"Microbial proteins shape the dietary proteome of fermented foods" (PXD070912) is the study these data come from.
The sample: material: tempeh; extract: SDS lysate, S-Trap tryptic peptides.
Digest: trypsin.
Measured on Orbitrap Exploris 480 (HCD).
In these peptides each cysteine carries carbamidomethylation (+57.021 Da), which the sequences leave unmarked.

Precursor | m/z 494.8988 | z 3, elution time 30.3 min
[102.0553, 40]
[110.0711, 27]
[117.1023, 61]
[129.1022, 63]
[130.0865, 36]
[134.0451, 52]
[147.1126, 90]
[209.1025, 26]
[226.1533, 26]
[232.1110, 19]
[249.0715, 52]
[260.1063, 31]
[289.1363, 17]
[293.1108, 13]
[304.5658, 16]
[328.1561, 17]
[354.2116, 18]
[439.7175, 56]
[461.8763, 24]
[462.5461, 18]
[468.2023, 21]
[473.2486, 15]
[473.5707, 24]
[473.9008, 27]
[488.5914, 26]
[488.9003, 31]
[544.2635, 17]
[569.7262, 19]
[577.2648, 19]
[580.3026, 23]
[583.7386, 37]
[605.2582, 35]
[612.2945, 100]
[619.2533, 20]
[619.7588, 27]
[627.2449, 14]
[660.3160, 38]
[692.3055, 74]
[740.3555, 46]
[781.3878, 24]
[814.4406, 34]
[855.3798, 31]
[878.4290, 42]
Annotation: y1 = 147.11; y8 = 878.43; y8^2+ = 439.72; y11^2+ = 612.29; y12^2+ = 692.31; y12^3+ = 461.88; b2 = 260.11; b4 = 468.20; b5 = 605.26; b10^2+ = 583.74; b11^2+ = 619.25; y1-H2O = 129.10; y1-NH3 = 130.09; a2 = 232.11; a5 = 577.26; p-H2O^3+ = 488.90; int. HA = 209.10; Imm-E = 102.06; Imm-H = 110.07; b11^2+ isotope = 619.76
Peptide call: VCHAHPTM[Oxidation]SEAVK (firm)
PTMs: oxidation on M8; Formula: C61H99N19O20S2; Measured neutral mass: 1481.675 Da; Stretches of unproven order: H3-A4, P6-E10